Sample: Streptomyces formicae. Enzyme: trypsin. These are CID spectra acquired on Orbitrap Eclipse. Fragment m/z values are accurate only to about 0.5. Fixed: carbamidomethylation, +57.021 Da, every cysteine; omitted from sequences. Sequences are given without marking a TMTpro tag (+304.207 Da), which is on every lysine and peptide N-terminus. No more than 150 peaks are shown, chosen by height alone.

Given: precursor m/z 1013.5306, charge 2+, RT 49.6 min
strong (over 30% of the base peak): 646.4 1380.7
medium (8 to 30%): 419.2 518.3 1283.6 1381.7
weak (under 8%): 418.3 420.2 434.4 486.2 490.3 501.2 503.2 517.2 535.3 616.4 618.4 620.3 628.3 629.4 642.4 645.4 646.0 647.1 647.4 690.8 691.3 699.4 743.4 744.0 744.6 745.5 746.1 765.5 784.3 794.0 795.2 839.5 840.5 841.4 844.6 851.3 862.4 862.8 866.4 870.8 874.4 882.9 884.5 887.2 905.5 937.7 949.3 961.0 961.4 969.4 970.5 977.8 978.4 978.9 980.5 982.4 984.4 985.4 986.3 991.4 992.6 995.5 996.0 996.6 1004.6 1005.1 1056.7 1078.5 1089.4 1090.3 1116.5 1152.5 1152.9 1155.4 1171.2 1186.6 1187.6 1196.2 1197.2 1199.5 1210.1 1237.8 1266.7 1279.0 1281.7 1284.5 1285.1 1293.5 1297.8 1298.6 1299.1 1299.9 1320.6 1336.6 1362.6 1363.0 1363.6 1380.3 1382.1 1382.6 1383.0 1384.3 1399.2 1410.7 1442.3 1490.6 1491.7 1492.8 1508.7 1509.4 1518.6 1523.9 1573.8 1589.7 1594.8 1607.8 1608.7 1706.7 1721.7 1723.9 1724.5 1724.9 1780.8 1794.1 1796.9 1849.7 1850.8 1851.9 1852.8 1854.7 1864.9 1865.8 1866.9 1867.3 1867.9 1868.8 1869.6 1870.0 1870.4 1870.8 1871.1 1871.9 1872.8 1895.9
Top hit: NVQPPPSQEELAEGAR
Probability: 0.99
Modified residues: only the fixed ones
Chemical formula: C80[13C]7H141N23[15N]2O30
Mass error: +0.7 ppm
Bond coverage: 7 of 15
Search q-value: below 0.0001
Observed mass: 2025.047 Da
Annotated peaks: 1380.7 -> y13, 646.4 -> b3, 1381.7 -> y13 iso1, 1283.6 -> y12, 518.3 -> b2, 419.2 -> b1, 1491.7 -> y14-NH3, 1508.7 -> y14, 1607.8 -> y15, 618.4 -> a3, 1186.6 -> y11, 743.4 -> b4, 629.4 -> b3-NH3, 1362.6 -> y13-H2O, 1723.9 -> b13, 490.3 -> a2, 616.4 -> y6, 1608.7 -> y15 iso1, 690.8 -> y13^2+, 1284.5 -> y12 iso1, 1187.6 -> y11 iso1, 1492.8 -> y14-NH3 iso1, 420.2 -> b1 iso1